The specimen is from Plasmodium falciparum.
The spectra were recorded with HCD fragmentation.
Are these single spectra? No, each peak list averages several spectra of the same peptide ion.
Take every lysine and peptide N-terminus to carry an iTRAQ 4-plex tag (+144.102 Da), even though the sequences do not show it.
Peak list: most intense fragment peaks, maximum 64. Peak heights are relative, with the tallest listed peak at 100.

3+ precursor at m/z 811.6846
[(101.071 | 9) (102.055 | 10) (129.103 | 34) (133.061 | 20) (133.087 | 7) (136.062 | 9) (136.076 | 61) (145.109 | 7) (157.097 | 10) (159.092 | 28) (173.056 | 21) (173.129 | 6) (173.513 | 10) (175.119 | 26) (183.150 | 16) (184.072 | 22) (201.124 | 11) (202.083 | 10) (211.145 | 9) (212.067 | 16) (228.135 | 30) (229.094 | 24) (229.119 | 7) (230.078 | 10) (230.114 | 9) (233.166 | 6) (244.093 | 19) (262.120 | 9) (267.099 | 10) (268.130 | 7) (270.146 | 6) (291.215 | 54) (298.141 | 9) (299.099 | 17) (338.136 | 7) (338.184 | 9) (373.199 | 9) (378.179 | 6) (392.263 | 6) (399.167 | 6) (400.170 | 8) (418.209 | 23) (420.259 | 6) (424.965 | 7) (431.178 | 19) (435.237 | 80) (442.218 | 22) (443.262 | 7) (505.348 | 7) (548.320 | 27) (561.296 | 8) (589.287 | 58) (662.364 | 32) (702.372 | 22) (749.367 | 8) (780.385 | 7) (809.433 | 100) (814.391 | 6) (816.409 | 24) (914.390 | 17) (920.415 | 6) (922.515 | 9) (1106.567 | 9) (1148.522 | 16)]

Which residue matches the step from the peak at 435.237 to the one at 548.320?
Delta = 113.083; match: leucine or isoleucine (L/I) (residue mass 113.084).

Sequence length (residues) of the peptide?
18 residues long.

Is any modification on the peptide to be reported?
Yes. To be listed: phosphorylation on S3 and phosphorylation on S10.

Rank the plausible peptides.
NNS[+79.9663]FLNSNNS[+79.9663]DIFNLPYR
Confidence in the match: 85%
Next best: NNS[+79.9663]FLNS[+79.9663]NNSDIFNLPYR, probability 15%
Same sequence; the site is what is uncertain.

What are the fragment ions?
m/z 136.076: Imm-Y
m/z 145.109: tag ion
m/z 175.119: y1
m/z 183.150: internal LP-CO
m/z 184.072: internal NS-H2O
m/z 201.124: internal DI-CO
m/z 202.083: internal NS
m/z 211.145: internal LP
m/z 228.135: internal LN
m/z 229.094: internal NN
m/z 229.119: internal DI
m/z 262.120: internal FN
m/z 338.184: y2
m/z 373.199: b2
m/z 418.209: y3-NH3
m/z 435.237: y3
m/z 442.218: b3-H3PO4
m/z 548.320: y4
m/z 589.287: b4-H3PO4
m/z 662.364: y5
m/z 702.372: b5-H3PO4
m/z 809.433: y6
m/z 816.409: b6-H3PO4
m/z 914.390: b6
m/z 922.515: y7
m/z 1106.567: y9-H3PO4

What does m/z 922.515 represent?
The ion y7 accounts for m/z 922.515: the last 7 residues (IFNLPYR), charge 1+.

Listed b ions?
b2 and b6.